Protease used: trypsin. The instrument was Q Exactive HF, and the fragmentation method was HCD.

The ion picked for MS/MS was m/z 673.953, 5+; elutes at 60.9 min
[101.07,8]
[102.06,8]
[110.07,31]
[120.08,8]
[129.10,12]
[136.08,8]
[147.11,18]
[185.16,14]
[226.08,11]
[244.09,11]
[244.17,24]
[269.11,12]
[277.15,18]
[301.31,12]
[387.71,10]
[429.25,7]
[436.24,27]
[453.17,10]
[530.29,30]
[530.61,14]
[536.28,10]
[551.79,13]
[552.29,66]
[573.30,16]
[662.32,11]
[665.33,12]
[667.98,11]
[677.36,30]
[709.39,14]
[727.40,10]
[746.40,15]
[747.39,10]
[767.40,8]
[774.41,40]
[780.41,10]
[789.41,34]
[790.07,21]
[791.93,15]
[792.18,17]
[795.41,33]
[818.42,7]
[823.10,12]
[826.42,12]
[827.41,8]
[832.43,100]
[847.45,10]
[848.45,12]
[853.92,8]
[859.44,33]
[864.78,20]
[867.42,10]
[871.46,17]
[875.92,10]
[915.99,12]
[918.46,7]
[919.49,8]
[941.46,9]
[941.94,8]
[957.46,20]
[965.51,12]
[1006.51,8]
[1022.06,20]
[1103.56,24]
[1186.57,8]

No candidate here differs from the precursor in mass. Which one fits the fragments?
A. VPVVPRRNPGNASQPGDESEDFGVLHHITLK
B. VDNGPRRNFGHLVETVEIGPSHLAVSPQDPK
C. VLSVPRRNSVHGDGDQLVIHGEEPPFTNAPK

Choice C, VLSVPRRNSVHGDGDQLVIHGEEPPFTNAPK. The b and y ions that match come to 2 for A, 3 for B and 24 for C.

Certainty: 0.99
Fragment matches:
- imm Q, 101.07
- imm E, 102.06
- imm H, 110.07
- imm F, 120.08
- y1-H2O, 129.10
- y1, 147.11
- a2, 185.16
- int DQ, 244.09
- y2, 244.17
- y7^2, 387.71
- y4, 429.25
- y8^2, 436.24
- int HGEE, 453.17
- y5, 530.29
- b15^3, 530.61
- b16^3, 573.30
- y12^2, 662.32
- y6, 677.36
- b13^2, 709.39
- b20^3, 727.40
- b21^3, 746.40
- y7, 774.41
- b22^3, 789.41
- b15^2, 795.41
- b23^3, 832.43
- b16^2, 859.44
- b24^3, 864.78
- y8, 871.46
- b17^2, 915.99
- b18^2, 965.51
- b19^2, 1022.06
- y11, 1186.57